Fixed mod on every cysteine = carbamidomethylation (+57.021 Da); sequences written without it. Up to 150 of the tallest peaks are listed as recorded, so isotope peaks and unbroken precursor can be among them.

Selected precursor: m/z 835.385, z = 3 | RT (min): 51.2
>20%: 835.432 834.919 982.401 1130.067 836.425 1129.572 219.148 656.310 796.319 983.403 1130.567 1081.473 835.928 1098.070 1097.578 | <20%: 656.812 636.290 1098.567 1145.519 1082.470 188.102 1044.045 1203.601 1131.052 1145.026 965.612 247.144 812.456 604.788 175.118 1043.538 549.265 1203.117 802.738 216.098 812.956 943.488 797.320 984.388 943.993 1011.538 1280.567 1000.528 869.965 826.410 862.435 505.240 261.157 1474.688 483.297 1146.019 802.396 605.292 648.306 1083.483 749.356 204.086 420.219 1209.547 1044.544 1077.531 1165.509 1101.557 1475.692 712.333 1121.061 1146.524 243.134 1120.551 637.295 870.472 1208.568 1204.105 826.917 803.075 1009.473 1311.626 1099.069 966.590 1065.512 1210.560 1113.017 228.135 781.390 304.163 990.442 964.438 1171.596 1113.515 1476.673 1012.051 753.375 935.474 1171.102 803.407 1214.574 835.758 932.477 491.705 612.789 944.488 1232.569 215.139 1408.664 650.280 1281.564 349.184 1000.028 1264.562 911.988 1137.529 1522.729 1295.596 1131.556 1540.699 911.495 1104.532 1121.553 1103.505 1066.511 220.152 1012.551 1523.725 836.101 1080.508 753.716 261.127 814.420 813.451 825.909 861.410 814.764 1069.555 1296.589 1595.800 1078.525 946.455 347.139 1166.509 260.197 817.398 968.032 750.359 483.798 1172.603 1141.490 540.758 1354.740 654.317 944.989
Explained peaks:
175.118  y1 +R
349.184  y3 +SS
420.219  y4 +A
549.265  y5 +E
636.290  y6 +S
796.319  y7 +C
982.401  y8 +W
491.705  y8++
1081.473  y9 +V
1209.547  y10 +Q
1280.567  y11 +A
1540.699  y13 +LM(+15.99)
1145.026  y20++
216.098  b2 +NT
964.438  b9
1077.531  b10 +L
612.789  b11++ +M(+15.99)
1295.596  b12 +A
648.306  b12++
712.333  b13++ +Q
1522.729  b14 +V
1165.509  b21++
1113.017  y20-CH4SO++
188.102  a2
347.139  internal M(+15.99)AQ
637.295  y6 isotope
797.320  y7 isotope
983.403  y8 isotope
1078.525  b10 isotope
1082.470  y9 isotope
1113.515  y20-CH4SO++ isotope
1145.519  y20++ isotope
1146.019  y20++ 2nd isotope
1146.524  y20++ 3rd isotope
1210.560  y10 isotope
1281.564  y11 isotope
1296.589  b12 isotope
1523.725  b14 isotope
Best hit: NTPSAQHEVLM(+15.99)AQVWCSEASSR
Probability: 99%
Competing matches: none
Mods: oxidation on M11 | Formula: C103H162N32O37S2 | Monoisotopic mass: 2503.1220 Da | Matched intensity: 27% | Protein's organism: Nasonia vitripennis

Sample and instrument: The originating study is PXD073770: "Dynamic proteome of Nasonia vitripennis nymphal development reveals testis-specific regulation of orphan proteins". Source organism: Nasonia vitripennis. Proteolysis was carried out with trypsin. These spectra were measured on Q Exactive HF.